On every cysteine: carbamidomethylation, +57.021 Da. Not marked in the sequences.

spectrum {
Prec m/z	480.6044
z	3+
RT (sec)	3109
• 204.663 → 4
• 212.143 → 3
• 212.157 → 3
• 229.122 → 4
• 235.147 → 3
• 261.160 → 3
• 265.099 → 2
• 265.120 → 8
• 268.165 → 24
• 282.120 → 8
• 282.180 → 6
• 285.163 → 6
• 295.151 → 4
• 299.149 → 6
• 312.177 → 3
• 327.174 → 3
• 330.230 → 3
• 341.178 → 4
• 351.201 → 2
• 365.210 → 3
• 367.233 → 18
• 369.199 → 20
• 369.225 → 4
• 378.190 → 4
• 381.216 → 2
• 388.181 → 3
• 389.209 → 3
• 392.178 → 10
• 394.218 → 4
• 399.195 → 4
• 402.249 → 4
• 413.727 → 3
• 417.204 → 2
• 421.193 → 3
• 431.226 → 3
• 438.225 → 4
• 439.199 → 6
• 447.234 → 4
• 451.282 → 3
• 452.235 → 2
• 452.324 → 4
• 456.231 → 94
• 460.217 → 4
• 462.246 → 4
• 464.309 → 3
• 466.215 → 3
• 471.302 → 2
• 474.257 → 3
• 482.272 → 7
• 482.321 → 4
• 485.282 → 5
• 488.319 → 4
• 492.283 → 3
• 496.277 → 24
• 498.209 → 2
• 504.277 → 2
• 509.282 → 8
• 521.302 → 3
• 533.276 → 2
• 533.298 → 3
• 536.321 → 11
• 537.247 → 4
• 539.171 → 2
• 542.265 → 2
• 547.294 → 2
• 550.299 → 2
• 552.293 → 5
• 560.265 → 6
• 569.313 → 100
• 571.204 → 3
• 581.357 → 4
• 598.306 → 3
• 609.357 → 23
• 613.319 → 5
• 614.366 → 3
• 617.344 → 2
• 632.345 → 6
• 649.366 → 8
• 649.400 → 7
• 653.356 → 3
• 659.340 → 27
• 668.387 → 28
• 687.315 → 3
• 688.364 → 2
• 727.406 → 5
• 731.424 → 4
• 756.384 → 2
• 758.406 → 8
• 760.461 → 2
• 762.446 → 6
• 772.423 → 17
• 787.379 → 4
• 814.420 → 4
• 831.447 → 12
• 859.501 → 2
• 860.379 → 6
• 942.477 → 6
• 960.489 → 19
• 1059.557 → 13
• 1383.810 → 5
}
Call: IPAVVEYVLSGHR - confident
Chemical formula: C66H106N18O18
Monoisotopic mass: 1438.7932 Da
Precursor mass error: -1.3 ppm
Cleavages seen: 9 of 12
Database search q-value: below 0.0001
Ions assigned:
268.165 → PAV internal
282.120 → SGH internal
282.180 → b3
285.163 → y5(2+)
295.151 → y2-NH3
312.177 → y2
367.233 → PAVV internal
369.199 → y3
438.225 → y4-H2O
456.231 → y4
496.277 → PAVVE internal
552.293 → y5-NH3
569.313 → y5
609.357 → b6
659.340 → PAVVEY internal
668.387 → y6
772.423 → b7
814.420 → y7-NH3
831.447 → y7
942.477 → y8-H2O
960.489 → y8
1059.557 → y9

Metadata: The sample originates from Arabidopsis thaliana. Sample conditions: extract: IgG bead affinity purification, in-gel tryptic digest. Digestion was done with trypsin. Instrument for these spectra: maXis.